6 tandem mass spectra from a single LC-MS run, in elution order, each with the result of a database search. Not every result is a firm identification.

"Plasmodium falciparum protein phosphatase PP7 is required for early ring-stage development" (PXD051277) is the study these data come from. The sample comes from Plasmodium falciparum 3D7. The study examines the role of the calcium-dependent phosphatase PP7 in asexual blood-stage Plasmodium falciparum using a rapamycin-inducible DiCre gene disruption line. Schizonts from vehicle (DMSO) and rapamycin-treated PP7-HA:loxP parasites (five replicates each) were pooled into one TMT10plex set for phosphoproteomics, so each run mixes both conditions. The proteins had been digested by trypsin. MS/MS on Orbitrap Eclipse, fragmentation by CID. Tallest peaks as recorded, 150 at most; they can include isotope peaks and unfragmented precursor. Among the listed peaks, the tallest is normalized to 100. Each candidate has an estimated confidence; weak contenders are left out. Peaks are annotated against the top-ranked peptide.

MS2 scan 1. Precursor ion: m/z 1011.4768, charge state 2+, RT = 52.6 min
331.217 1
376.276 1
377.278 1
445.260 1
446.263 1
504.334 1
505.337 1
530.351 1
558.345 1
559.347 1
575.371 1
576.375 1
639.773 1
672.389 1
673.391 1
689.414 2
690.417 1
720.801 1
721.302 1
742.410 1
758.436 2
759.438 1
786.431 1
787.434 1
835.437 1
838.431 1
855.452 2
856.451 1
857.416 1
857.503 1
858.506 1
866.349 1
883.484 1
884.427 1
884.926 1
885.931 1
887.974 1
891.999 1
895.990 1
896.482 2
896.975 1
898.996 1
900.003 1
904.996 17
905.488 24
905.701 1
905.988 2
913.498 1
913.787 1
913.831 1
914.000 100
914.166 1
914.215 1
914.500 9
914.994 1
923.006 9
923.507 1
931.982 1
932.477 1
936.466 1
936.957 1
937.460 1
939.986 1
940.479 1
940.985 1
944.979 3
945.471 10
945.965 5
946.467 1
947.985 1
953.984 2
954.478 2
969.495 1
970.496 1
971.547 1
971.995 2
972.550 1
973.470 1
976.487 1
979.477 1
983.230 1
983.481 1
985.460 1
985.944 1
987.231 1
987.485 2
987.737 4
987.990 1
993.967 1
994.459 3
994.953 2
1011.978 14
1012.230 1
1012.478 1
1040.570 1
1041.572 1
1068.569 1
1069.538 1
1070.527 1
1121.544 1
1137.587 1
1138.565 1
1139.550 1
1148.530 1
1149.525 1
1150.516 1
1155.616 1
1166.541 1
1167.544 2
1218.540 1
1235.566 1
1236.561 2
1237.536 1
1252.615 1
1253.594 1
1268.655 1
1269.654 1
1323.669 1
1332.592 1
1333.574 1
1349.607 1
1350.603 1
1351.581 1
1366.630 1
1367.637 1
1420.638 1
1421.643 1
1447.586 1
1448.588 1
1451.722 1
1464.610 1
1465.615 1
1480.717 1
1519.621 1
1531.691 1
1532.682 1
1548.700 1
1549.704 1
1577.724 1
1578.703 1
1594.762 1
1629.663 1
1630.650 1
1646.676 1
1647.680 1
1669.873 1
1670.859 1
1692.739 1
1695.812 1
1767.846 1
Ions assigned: y1 +K[+229.1629] at 376.276, y2 +Q at 504.334, y3 +A at 575.371, y4 +N at 689.414, y10 at 1464.610, b1 +[+229.1629]-T at 331.217, b2 +N at 445.260, b3 +I at 558.345, b4 +N at 672.389, b5 +N at 786.431, b8 +S[+79.9663]NV at 1166.541, b10 +S[+79.9663]N at 1447.586, b12 +AQ at 1646.676, y5-98 at 758.436, y6-98 at 857.503, y7-98 at 971.547, y10-98 at 1366.630, b6-98 at 855.452, b7-98 at 969.495, b8-98 at 1068.569, b8-18 at 1148.530, b9-98 at 1235.566, b10-98 at 1349.607, b11-98 at 1420.638, b12-98 at 1548.700, b12-17 at 1629.663, a3 at 530.351, y1 13C at 377.278, b2 13C at 446.263, y2 13C at 505.337, b3 13C at 559.347, y3 13C at 576.375, b4 13C at 673.391, y4 13C at 690.417, y5-98 13C at 759.438, b5 13C at 787.434, b6-98 13C at 856.451, y6-98 13C at 858.506, b10 13C at 1448.588
Candidate: [+229.1629]-TNINNS[+79.9663]NVS[+79.9663]NAQK[+229.1629], probability 0.90
Modified residues: a TMT 6/10/11-plex tag on the N-terminus, phosphorylation on S6, phosphorylation on S9 and a TMT 6/10/11-plex tag on K13; Formula: C71[13C]8H136N22[15N]2O33P2; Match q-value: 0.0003; Order not fixed by the main ion series: S6-V8

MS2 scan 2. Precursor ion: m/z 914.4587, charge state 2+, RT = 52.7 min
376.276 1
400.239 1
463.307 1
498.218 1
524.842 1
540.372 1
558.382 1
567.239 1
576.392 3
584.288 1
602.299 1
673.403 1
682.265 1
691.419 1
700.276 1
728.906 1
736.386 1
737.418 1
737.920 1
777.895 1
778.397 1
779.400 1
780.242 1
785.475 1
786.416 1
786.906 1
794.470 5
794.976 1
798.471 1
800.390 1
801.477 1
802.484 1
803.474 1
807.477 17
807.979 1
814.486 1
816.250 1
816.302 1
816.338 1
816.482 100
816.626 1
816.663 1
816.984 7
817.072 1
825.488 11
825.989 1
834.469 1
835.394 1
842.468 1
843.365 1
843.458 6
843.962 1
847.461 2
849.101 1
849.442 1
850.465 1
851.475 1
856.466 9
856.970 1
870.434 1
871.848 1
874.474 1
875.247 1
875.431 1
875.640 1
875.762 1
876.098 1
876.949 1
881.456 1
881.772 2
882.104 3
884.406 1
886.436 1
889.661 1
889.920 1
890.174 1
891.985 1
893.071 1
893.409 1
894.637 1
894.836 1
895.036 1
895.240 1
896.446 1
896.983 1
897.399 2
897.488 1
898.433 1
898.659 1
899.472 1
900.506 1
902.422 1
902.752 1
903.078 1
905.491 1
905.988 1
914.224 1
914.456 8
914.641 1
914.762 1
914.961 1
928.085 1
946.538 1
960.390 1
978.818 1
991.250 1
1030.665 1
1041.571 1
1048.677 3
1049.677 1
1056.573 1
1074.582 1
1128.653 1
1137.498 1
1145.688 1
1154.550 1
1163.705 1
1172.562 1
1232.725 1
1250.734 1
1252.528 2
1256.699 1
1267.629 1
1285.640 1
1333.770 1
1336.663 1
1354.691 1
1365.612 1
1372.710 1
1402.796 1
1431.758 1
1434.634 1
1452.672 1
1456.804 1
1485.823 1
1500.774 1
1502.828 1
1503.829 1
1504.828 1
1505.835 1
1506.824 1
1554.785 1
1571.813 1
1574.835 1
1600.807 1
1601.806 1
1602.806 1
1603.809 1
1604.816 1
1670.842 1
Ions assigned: y1 +K[+229.1629] at 376.276, y2 +S at 463.307, y3 +L at 576.392, y4 +D at 691.419, y5 +K[+229.1629] at 1048.677, y5^2+ at 524.842, y6 +D at 1163.705, y8 +TS[+79.9663] at 1431.758, b2 +[+229.1629]-S[+79.9663]T at 498.218, b4 +S[+79.9663]D at 780.242, b5 +K[+229.1629] at 1137.498, b6 +D at 1252.528, b7 +L at 1365.612, y3-18 at 558.382, y4-18 at 673.403, y5-18 at 1030.665, y6-18 at 1145.688, y7-98 at 1232.725, y8-98 at 1333.770, b2-98 at 400.239, b3-98 at 567.239, b4-98 at 682.265, b6-98 at 1154.550, b7-98 at 1267.629, b8-98 at 1354.691, b8-18 at 1434.634, p^2+ at 914.456, p^2+ 13C at 914.961, y5 13C at 1049.677
Candidate: [+229.1629]-S[+79.9663]TS[+79.9663]DK[+229.1629]DLSK[+229.1629], probability 0.50; else [+229.1629]-S[+79.9663]T[+79.9663]SDK[+229.1629]DLSK[+229.1629], probability 0.25; else [+229.1629]-ST[+79.9663]S[+79.9663]DK[+229.1629]DLSK[+229.1629], probability 0.15
Positional isomers that this scan does not fully resolve.

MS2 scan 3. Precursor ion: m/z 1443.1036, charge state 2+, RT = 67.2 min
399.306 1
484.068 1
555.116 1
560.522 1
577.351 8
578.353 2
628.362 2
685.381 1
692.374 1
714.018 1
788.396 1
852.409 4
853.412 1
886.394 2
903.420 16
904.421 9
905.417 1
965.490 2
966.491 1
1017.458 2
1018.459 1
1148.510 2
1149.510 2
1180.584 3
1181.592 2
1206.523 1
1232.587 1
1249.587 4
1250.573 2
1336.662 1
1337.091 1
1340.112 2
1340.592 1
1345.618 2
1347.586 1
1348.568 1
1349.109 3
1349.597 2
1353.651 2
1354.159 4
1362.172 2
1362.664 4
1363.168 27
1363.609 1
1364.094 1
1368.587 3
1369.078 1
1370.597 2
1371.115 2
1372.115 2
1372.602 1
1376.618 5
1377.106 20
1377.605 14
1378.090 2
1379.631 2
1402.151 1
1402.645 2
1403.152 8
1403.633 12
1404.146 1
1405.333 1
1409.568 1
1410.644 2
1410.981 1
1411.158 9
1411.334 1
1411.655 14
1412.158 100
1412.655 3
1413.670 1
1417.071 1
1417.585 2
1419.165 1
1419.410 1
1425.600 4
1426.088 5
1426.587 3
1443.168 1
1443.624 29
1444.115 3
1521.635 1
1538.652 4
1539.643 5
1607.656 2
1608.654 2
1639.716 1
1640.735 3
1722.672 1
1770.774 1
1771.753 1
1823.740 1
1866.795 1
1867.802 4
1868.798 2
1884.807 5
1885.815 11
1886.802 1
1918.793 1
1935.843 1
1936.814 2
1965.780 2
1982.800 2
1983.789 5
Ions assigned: y3 +NSK[+229.1629] at 577.351, y4 +D at 692.374, y5 +C[+57.0215] at 852.409, y6 +I at 965.490, y8 +NT at 1180.584, y9 +S[+79.9663] at 1347.586, y14 at 1982.800, b4 at 628.362, b5 +C[+57.0215] at 788.396, b6 +D at 903.420, b7 +N at 1017.458, b8 +M at 1148.510, b10 +TC[+57.0215] at 1409.568, b11 +E at 1538.652, y9-98 at 1249.587, y12-98 at 1639.716, y13-98 at 1770.774, y14-98 at 1884.807, y14-17 at 1965.780, b6-17 at 886.394, b12-98 at 1607.656, b15-98 at 1935.843, y3 13C at 578.353, y5 13C at 853.412, b6 13C at 904.421, b6 13C2 at 905.417, y6 13C at 966.491, b7 13C at 1018.459, b8 13C at 1149.510, y8 13C at 1181.592, b11 13C at 1539.643, b12-98 13C at 1608.654, y14-98 13C at 1885.815, y14-98 13C2 at 1886.802, y14 13C at 1983.789
Candidate: [+229.1629]-GNINC[+57.0215]DNMTC[+57.0215]ES[+79.9663]NTIC[+57.0215]DNSK[+229.1629], probability 0.95
Modified residues: a TMT 6/10/11-plex tag on the N-terminus, carbamidomethylation on C5, carbamidomethylation on C10, phosphorylation on S12, carbamidomethylation on C16 and a TMT 6/10/11-plex tag on K20; Formula: C103[13C]8H184N31[15N]2O46PS4; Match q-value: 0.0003; Order not fixed by the main ion series: G1-N4, T9-C10, N13-T14, N18-K20

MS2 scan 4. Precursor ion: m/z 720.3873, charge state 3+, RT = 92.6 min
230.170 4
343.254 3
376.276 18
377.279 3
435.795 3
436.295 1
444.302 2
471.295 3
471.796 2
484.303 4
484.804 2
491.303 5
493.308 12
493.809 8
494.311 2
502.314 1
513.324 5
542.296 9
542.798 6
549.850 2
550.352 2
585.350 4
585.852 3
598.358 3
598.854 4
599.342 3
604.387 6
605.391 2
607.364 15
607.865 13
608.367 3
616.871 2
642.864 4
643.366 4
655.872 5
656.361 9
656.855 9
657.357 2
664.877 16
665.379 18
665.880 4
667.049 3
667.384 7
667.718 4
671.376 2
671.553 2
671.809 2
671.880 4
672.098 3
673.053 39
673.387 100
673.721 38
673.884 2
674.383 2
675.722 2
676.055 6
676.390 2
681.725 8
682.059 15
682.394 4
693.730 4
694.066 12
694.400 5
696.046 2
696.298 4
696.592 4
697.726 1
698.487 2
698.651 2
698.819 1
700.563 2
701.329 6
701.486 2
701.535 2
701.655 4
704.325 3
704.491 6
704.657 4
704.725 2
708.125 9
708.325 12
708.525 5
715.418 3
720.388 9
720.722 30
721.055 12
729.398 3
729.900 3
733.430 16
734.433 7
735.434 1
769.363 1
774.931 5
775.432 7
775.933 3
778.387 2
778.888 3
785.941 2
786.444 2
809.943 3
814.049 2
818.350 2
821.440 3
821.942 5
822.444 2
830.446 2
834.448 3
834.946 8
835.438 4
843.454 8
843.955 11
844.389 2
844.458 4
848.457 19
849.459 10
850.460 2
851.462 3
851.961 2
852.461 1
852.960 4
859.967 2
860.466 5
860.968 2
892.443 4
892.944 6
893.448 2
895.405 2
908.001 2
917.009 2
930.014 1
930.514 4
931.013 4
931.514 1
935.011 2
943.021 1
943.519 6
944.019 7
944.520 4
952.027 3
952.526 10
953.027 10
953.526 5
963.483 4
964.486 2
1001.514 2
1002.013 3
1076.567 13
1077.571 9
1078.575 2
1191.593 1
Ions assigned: y1 +K[+229.1629] at 376.276, y2 +D at 491.303, y3 +L at 604.387, y4 +E at 733.430, y5 +D at 848.457, y6 +D at 963.483, y7 +L at 1076.567, y8 +D at 1191.593, y9^2+ +K[+229.1629] at 774.931, b1 +[+229.1629]-L at 343.254, b2 +T at 444.302, b5^2+ +S[+79.9663]K[+229.1629]D at 542.296, b9^2+ at 778.387, b11^2+ +LD at 892.443, y4-18 at 715.418, y5-18 at 830.446, y11-98^2+ at 859.967, b3-98 at 513.324, b4-98^2+ at 435.795, b5-98^2+ at 493.308, b6-98^2+ at 549.850, b7-98^2+ at 607.364, b8-98^2+ at 664.877, b9-98^2+ at 729.398, b10-98^2+ at 785.941, b11-98^2+ at 843.454, p^3+ at 720.388, whole tag at 230.170, y1 13C at 377.279, b4-98^2+ 13C at 436.295, b5-98^2+ 13C at 493.809, b5-98^2+ 13C2 at 494.311, b5^2+ 13C at 542.798, b6-98^2+ 13C at 550.352, y3 13C at 605.391, b7-98^2+ 13C at 607.865, b7-98^2+ 13C2 at 608.367, b8-98^2+ 13C at 665.379, b8-98^2+ 13C2 at 665.880, b9-98^2+ 13C at 729.900, y4 13C at 734.433, y4 13C2 at 735.434, y9^2+ 13C at 775.432, y9^2+ 13C2 at 775.933, b9^2+ 13C at 778.888, b10-98^2+ 13C at 786.444, b11-98^2+ 13C at 843.955, b11-98^2+ 13C2 at 844.458, y5 13C at 849.459, y5 13C2 at 850.460, b11^2+ 13C at 892.944, b11^2+ 13C2 at 893.448, y6 13C at 964.486, y7 13C at 1077.571, y7 13C2 at 1078.575
Candidate: [+229.1629]-LTS[+79.9663]K[+229.1629]DLDDELDK[+229.1629], probability 0.98
Modified residues: a TMT 6/10/11-plex tag on the N-terminus, phosphorylation on S3, a TMT 6/10/11-plex tag on K4 and a TMT 6/10/11-plex tag on K12; Formula: C82[13C]12H159N17[15N]3O34P; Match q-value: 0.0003; Order not fixed by the main ion series: none

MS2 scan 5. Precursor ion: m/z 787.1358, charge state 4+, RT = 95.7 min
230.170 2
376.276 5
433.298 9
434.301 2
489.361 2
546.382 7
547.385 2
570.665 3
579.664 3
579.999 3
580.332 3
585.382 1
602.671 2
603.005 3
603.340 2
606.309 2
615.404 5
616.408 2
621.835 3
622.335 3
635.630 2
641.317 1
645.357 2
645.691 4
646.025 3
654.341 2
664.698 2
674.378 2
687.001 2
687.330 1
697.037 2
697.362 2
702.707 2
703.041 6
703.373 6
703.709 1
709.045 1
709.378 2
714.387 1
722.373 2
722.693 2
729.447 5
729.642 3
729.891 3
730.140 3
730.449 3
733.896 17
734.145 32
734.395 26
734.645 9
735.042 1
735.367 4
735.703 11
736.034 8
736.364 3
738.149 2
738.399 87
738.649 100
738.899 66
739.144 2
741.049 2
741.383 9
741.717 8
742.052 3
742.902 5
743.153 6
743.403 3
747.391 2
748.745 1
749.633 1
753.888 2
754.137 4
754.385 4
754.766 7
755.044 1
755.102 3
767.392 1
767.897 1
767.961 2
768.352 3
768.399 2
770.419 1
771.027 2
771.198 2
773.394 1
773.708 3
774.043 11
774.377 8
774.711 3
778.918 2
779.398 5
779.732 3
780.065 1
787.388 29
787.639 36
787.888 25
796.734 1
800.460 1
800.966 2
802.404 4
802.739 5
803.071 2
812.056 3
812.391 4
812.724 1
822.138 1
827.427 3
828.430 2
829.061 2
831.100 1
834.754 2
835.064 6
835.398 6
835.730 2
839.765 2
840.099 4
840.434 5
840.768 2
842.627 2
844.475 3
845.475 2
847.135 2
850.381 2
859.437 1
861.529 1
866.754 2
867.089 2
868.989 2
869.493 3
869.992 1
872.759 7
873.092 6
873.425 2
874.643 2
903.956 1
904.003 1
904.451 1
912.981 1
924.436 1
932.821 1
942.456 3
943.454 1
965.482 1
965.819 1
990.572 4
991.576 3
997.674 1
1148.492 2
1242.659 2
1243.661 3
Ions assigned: y1 +K[+229.1629] at 376.276, y2 +G at 433.298, y3 +L at 546.382, y5 +NS[+79.9663] at 827.427, y6 +D at 942.456, b3 +[+229.1629]-EII at 585.382, b5 +YL at 861.529, b6 +E at 990.572, b8 +HD at 1242.659, b8^2+ at 621.835, b9^2+ +K[+229.1629] at 800.460, b10^2+ +H at 868.989, b10^3+ at 579.664, b14^3+ at 735.367, b15^3+ +D at 773.708, y4-98 at 615.404, y5-98 at 729.447, y6-98 at 844.475, y6-18 at 924.436, whole tag at 230.170, y2 13C at 434.301, y3 13C at 547.385, b10^3+ 13C at 579.999, b10^3+ 13C2 at 580.332, y4-98 13C at 616.408, b8^2+ 13C at 622.335, y5 13C at 828.430, y6-98 13C at 845.475, b10^2+ 13C at 869.493, b10^2+ 13C2 at 869.992, y6 13C at 943.454, b6 13C at 991.576
Candidate: [+229.1629]-EIIYLEHDK[+229.1629]HS[+79.9663]QGDDNS[+79.9663]LGK[+229.1629], probability 0.90
Modified residues: a TMT 6/10/11-plex tag on the N-terminus, a TMT 6/10/11-plex tag on K9, phosphorylation on S11, phosphorylation on S17 and a TMT 6/10/11-plex tag on K20; Formula: C122[13C]12H214N31[15N]3O48P2; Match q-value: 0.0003; Order not fixed by the main ion series: E1-I3, Y4-L5, H7-D8, S11-D14, N16-S17

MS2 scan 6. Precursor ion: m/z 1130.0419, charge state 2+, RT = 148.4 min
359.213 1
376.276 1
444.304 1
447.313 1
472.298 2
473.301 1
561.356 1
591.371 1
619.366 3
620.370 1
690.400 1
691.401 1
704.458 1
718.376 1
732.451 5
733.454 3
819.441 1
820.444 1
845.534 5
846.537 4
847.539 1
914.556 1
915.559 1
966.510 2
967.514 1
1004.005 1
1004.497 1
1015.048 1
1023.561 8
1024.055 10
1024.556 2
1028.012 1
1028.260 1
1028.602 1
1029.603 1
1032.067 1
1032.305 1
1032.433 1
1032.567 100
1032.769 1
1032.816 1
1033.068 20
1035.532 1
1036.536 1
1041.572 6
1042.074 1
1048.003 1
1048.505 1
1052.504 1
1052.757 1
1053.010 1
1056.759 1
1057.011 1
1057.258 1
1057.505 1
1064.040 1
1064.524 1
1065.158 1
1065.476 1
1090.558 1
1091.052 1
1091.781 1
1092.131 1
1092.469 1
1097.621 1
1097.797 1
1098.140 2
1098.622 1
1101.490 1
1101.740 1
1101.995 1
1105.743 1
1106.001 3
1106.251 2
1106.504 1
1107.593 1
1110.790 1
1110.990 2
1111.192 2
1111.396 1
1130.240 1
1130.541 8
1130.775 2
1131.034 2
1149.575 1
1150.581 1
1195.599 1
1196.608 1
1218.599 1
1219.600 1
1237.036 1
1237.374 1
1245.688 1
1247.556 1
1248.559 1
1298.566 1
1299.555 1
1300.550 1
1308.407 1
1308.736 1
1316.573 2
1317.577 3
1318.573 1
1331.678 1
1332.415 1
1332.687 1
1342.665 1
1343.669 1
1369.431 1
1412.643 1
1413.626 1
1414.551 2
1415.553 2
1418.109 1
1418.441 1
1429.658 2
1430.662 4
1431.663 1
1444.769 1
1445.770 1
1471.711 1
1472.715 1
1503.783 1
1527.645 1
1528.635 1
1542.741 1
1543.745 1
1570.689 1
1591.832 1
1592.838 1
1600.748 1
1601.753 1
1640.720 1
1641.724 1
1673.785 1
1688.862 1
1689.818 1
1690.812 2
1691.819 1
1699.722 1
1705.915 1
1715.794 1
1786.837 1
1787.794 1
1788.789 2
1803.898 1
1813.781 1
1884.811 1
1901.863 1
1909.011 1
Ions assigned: y1 +K[+229.1629] at 376.276, y2 +A at 447.313, y3 +N at 561.356, y4 +E at 690.400, y5 +E at 819.441, y6 +F at 966.510, y8 +NS[+79.9663] at 1247.556, y9 +S[+79.9663] at 1414.551, y10 +I at 1527.645, y11 +I at 1640.720, y12 +F at 1787.794, b1 +[+229.1629]-E at 359.213, b2 +I at 472.298, b3 +F at 619.366, b4 +I at 732.451, b5 +I at 845.534, y7-98 at 1035.532, y8-98 at 1149.575, y9-98 at 1316.573, y10-98 at 1429.658, y11-98 at 1542.741, y12-98 at 1689.818, b6-98 at 914.556, b7-98 at 1028.602, b8-98 at 1195.599, b9-98 at 1342.665, b10-98 at 1471.711, b11-98 at 1600.748, a2 at 444.304, a3 at 591.371, a4 at 704.458, b2 13C at 473.301, b3 13C at 620.370, y4 13C at 691.401, b4 13C at 733.454, y5 13C at 820.444, b5 13C at 846.537, b5 13C2 at 847.539, b6-98 13C at 915.559, y6 13C at 967.514, y7-98 13C at 1036.536, y8-98 13C at 1150.581, b8-98 13C at 1196.608, y8 13C at 1248.559, y9-98 13C at 1317.577, y9-98 13C2 at 1318.573, y9 13C at 1415.553, y11 13C at 1641.724
Candidate: [+229.1629]-EIFIIS[+79.9663]NS[+79.9663]FEENAK[+229.1629], probability 0.90
Modified residues: a TMT 6/10/11-plex tag on the N-terminus, phosphorylation on S6, phosphorylation on S8 and a TMT 6/10/11-plex tag on K14; Formula: C90[13C]8H155N19[15N]2O35P2; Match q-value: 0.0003; Order not fixed by the main ion series: N7-S8